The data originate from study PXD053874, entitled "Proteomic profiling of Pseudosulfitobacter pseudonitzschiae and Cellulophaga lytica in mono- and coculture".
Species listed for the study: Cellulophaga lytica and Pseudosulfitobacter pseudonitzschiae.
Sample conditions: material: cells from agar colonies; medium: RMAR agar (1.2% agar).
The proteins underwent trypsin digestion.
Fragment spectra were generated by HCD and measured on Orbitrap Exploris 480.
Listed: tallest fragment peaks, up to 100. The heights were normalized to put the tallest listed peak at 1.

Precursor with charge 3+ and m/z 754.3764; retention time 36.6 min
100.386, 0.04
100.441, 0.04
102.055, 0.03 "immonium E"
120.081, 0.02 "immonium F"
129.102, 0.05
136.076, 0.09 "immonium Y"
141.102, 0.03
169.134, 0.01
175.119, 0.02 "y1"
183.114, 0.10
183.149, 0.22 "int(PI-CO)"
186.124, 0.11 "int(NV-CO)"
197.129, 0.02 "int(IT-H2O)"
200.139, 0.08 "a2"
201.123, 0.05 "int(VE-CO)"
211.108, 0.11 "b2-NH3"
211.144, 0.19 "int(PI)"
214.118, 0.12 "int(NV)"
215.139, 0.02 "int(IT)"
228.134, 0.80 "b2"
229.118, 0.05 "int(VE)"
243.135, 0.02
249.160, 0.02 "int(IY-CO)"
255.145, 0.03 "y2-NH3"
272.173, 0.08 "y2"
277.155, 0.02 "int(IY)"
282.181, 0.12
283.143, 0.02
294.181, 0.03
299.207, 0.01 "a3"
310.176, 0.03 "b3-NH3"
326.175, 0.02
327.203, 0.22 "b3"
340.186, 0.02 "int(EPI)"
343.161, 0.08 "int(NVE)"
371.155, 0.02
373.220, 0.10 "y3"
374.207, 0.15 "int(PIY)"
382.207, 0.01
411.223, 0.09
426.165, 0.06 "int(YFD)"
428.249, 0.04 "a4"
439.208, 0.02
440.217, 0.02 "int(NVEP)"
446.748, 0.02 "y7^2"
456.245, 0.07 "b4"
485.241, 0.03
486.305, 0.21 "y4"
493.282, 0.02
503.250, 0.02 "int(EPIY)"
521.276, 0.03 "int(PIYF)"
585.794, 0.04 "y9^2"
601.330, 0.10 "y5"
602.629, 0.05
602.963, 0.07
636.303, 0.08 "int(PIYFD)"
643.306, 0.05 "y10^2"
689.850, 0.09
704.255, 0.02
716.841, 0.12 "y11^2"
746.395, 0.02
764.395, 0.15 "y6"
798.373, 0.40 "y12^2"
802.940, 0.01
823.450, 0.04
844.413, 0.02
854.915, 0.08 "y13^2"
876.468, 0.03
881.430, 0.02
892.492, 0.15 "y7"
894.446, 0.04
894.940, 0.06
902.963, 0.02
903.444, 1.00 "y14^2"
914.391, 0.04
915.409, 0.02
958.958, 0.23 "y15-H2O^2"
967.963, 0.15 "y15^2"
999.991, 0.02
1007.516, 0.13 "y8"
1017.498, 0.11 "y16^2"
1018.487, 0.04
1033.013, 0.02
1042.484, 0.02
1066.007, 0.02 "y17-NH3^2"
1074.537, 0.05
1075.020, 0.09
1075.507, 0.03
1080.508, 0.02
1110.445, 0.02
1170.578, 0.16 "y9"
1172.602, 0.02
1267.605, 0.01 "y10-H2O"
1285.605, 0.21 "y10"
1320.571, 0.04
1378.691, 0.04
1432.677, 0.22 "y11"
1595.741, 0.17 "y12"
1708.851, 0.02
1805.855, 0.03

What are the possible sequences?
INVEPIYFDYDKYDITPR, 99%

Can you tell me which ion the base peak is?
m/z 903.444: y14^2, the last 14 residues (PIYFDYDKYDITPR), charge 2+.